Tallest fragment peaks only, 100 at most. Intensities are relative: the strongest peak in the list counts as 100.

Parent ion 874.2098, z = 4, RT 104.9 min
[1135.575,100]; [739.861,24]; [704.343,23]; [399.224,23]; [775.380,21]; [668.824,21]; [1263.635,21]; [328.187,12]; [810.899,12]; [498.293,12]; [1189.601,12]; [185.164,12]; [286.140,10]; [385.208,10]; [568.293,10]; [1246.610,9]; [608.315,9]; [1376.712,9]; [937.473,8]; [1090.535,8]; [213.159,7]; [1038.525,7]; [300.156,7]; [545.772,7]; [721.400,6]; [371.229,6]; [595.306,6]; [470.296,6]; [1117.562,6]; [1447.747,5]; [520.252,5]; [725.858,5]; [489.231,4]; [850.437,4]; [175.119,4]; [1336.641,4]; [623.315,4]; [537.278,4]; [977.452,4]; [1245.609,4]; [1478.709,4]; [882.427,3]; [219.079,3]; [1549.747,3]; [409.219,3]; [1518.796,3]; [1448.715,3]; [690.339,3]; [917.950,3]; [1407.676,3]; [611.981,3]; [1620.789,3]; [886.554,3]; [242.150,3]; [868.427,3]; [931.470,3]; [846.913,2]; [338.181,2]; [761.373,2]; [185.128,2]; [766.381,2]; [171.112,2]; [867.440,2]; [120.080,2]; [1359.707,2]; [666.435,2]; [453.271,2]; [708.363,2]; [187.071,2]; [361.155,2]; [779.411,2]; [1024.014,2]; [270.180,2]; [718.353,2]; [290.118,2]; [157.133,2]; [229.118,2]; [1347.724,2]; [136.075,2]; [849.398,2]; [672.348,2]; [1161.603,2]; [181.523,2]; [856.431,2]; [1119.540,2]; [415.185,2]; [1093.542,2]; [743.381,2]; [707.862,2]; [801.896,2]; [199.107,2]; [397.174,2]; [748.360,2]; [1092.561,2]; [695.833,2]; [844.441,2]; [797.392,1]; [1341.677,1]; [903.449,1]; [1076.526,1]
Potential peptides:
- VLDAVPPSTHPMTQLVM[Oxidation]AAAALQPTSELAQAYR (65%)
- VLDAVPPSTHPM[Oxidation]TQLVMAAAALQPTSELAQAYR (25%)
These differ only in where the modification sits.
From protein: Citrate synthase (TGME49_268890, S8GIJ1)
Fragment matches (best match): 175.119 (y(1)+), 338.181 (y(2)+), 409.219 (y(3)+), 537.278 (y(4)+), 608.315 (y(5)+), 721.400 (y(6)+), 850.437 (y(7)+), 937.473 (y(8)+), 1038.525 (y(9)+), 1135.575 (y(10)+), 568.293 (y(10)++), 1263.635 (y(11)+), 1376.712 (y(12)+), 1447.747 (y(13)+), 1518.796 (y(14)+), 213.159 (b(2)+), 328.187 (b(3)+), 399.224 (b(4)+), 498.293 (b(5)+), 623.315 (b(12)++), 1024.014 (b(20)++), 520.252 (y(4)-NH3+), 1117.562 (y(10)-H2O+), 1246.610 (y(11)-NH3+), 185.164 (a(2)+), 371.229 (a(4)+), 470.296 (a(5)+), 157.133 (int(AL-CO)), 171.112 (int(AV)), 185.128 (int(AL)), 187.071 (int(DA)), 199.107 (int(PT)), 219.079 (int(M[Oxidation]A)), 229.118 (int(LD)), 242.150 (int(QL)), 286.140 (int(DAV)), 290.118 (int(M[Oxidation]AA)), 300.156 (int(LDA)), 361.155 (int(MTQ)), 415.185 (int(PTSE)), 136.075 (Y immonium)

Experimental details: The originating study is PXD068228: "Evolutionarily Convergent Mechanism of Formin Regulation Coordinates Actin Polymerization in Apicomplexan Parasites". organism=Toxoplasma gondii ME49. Protease: trypsin. The spectra were recorded on Orbitrap Eclipse.